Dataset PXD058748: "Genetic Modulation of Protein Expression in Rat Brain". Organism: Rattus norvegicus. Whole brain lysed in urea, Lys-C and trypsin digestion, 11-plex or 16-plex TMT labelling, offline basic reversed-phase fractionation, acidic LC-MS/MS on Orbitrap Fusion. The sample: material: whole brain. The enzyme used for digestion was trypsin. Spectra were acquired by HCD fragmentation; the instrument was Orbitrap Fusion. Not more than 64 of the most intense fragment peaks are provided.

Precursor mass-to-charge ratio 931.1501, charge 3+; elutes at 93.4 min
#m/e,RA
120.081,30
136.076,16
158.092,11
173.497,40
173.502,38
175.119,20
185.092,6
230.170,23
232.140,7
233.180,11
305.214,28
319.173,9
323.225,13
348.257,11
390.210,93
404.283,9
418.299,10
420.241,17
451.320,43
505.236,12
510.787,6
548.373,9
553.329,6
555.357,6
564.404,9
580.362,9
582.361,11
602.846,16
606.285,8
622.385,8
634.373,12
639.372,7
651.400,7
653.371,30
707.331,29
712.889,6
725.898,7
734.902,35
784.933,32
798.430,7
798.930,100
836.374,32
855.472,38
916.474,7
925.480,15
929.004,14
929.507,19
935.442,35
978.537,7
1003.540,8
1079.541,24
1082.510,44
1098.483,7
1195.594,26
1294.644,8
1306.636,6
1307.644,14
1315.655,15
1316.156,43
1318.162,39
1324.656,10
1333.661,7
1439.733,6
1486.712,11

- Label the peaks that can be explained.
  y1 +R (175.119) | y2 +G (232.140) | y3 +S (319.173) | y4 +A (390.210) | y5 +D (505.236) | y6 +T (606.285) | y7 +T (707.331) | y8 +E (836.374) | y9 +V (935.442) | y10 +F (1082.510) | y11 +L (1195.594) | y13 +YQ (1486.712) | y19 2+ (1079.541) | b3 +[TMTpro]-TLD (634.373) | b6 2+ +RET (510.787) | b8 2+ +IA (602.846) | b9 2+ +T (653.371) | b10 2+ +Y (734.902) | b11 2+ +Q (798.930) | b12 2+ +L (855.472) | b13 2+ +F (929.004) | b14 2+ +V (978.537) | y1-NH3 (158.092) | y12-NH3 (1306.636) | b6-NH3 (1003.540) | b10-H2O 2+ (725.898) | precursor-NH3 3+ (925.480) | F immonium (120.081) | Y immonium (136.076) | cleaved tag (305.214) | b13 2+ M+1 (929.507)

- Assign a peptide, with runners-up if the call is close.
  [TMTpro]-TLDRETIATYQLFVETTDASGR
Reliability: very strong
Alternative assignments: none

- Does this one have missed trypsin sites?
  After R4; 1 in total.

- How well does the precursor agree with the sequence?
  Error in ppm: -2.7 (calculated m/z 931.1526).

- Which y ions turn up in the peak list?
  y1, y2, y3, y4, y5, y6, y7, y8, y9, y10, y11, y13 and y19.

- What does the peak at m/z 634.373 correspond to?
  The ion b3 gives the peak at m/z 634.373; it corresponds to the first 3 residues (TLD), charge 1+.